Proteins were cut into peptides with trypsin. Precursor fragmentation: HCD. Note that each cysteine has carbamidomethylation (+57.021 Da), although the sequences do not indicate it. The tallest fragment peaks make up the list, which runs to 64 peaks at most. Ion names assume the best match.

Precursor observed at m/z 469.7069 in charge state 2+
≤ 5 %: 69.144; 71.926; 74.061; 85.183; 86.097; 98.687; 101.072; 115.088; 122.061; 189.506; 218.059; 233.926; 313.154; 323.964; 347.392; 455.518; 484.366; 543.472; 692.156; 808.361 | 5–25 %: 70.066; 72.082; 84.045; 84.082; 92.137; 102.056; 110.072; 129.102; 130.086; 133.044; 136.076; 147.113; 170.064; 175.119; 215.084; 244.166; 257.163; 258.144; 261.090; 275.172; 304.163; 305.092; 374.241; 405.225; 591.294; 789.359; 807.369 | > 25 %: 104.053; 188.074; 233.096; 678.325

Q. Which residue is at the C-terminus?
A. Lysine (K)

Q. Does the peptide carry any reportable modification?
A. The answer is no.

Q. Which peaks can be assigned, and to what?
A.
ion	m/z
imm(V)	72.082
imm(E-H2O)	84.045
imm(K-NH3)	84.082
imm(Q)	101.072
imm(E)	102.056
imm(M)	104.053
y1-H2O	129.102
y1-NH3	130.086
imm(C(cam))	133.044
y1	147.113
internal GC	218.059
a2	233.096
y2-H2O	257.163
y2-NH3	258.144
b2	261.090
y2	275.172
internal SGC	305.092
y3	374.241
y5	591.294
y6	678.325
y7-H2O	789.359
y7	807.369

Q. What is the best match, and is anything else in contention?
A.
- MESGCVQK	0.99